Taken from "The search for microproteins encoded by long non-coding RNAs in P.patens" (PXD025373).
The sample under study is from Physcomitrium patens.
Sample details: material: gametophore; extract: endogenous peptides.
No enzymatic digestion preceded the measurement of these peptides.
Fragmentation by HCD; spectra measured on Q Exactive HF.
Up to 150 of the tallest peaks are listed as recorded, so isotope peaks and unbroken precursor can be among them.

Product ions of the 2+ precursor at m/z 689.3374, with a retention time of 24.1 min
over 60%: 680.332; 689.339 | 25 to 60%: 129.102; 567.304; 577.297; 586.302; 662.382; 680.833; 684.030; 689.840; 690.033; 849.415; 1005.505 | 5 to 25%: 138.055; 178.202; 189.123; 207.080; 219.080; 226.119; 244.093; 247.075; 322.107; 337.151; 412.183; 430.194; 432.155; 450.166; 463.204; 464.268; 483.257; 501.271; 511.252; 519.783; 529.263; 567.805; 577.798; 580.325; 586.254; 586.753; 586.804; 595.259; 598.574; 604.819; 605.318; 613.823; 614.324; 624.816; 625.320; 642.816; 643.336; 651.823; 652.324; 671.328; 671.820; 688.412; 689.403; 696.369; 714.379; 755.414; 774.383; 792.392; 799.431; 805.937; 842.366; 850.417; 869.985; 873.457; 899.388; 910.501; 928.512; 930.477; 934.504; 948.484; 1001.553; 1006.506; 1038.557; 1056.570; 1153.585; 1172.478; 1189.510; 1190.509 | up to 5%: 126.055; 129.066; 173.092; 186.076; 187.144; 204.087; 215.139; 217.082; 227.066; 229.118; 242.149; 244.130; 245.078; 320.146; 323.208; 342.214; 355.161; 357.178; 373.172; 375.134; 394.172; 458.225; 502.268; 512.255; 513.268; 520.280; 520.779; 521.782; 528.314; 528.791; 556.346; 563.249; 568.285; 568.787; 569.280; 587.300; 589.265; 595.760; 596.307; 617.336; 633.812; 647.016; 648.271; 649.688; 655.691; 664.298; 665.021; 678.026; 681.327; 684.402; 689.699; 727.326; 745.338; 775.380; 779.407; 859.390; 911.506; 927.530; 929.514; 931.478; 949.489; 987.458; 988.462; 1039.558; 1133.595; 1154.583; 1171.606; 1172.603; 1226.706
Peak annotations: 207.080 = y2 +MG, 322.107 = y3 +D, 450.166 = y4 +Q, 563.249 = y5 +L, 664.298 = y6 +T, 792.392 = y7 +K, 849.415 = y8 +G, 948.484 = y9 +V, 1005.505 = y10 +G, 1133.595 = y11 +K, 567.304 = y11(2+), 624.816 = y12(2+) +D, 245.078 = b2 +ED, 373.172 = b3 +K, 430.194 = b4 +G, 529.263 = b5 +V, 714.379 = b7 +GK, 928.512 = b9 +TL, 1056.570 = b10 +Q, 528.791 = b10(2+), 1171.606 = b11 +D, 586.302 = b11(2+), 651.823 = b12(2+) +M, 432.155 = y4-H2O, 774.383 = y7-H2O, 930.477 = y9-H2O, 227.066 = b2-H2O, 355.161 = b3-H2O, 412.183 = b4-H2O, 511.252 = b5-H2O, 696.369 = b7-H2O, 910.501 = b9-H2O, 1038.557 = b10-H2O, 519.783 = b10-H2O(2+), 1153.585 = b11-H2O, 577.297 = b11-H2O(2+), 642.816 = b12-H2O(2+), 217.082 = a2, 501.271 = a5, 680.332 = precursor-H2O(2+), 689.339 = precursor(2+), 187.144 = internal-TL-CO, 215.139 = internal-TL, 219.080 = internal-DM-CO, 242.149 = internal-LQ, 244.093 = internal-QD, 244.130 = internal-DK, 247.075 = internal-DM, 342.214 = internal-KGVG, 357.178 = internal-LQD, 375.134 = internal-QDM, 512.255 = b5-H2O iso1, 520.280 = b10-H2O(2+) iso1, 520.779 = b10-H2O(2+) iso2, 567.805 = y11(2+) iso1, 577.798 = b11-H2O(2+) iso1, 586.804 = b11(2+) iso1, 625.320 = y12(2+) iso1, 652.324 = b12(2+) iso1, 680.833 = precursor-H2O(2+) iso1, 689.840 = precursor(2+) iso1, 775.380 = y7-H2O iso1, 850.417 = y8 iso1, 911.506 = b9-H2O iso1, 929.514 = b9 iso1, 931.478 = y9-H2O iso1, 949.489 = y9 iso1, 1006.506 = y10 iso1, 1039.558 = b10-H2O iso1, 1154.583 = b11-H2O iso1, 1172.603 = b11 iso1
Possible identities:
#1 EDKGVGKTLQDMG 0.99
PTMs: none
Molecular formula: C56H96N16O22S
Intensity explained: 59%
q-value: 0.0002
From protein: Uncharacterized protein (LOC112295848, A0A2K1IWY2)
Location: 64-76
Measured neutral mass: 1376.660 Da
Order taken from the database: none
Probable second peptide in the scan: EAEKTGEPPKKVDRWAGLG, charge 3, m/z 690.03; its peaks: 189.123 = y2, 458.225 = b4, 745.338 = b7, 873.457 = y8, 1001.553 = y9, 1226.706 = y11